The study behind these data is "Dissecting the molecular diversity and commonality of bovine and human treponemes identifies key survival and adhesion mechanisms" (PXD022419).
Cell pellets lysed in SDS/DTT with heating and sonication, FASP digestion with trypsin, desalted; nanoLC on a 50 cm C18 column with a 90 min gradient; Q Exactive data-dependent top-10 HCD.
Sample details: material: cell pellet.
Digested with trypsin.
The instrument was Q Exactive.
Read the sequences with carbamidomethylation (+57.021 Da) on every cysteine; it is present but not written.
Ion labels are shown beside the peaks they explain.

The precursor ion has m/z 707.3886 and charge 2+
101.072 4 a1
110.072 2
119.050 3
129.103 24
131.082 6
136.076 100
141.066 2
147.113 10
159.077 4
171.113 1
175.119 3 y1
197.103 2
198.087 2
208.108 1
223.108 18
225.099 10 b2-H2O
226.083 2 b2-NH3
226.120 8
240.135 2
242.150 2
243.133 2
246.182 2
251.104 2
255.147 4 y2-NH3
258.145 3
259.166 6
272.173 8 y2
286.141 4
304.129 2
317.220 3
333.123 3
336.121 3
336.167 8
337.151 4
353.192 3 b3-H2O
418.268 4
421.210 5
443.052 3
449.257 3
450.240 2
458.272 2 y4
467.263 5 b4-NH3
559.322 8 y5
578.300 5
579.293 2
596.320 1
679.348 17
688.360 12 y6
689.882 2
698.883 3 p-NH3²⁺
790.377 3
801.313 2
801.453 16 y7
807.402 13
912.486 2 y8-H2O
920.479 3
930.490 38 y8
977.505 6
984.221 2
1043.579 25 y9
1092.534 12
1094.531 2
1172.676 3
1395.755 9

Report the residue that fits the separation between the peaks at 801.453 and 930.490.
Observed difference: 129.037. Matching residue: glutamate (E). Residue mass: 129.043.

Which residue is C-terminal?
R, that is, arginine.

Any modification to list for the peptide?
Nope.

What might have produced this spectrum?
{"QNKIEIETSVPR": "high"}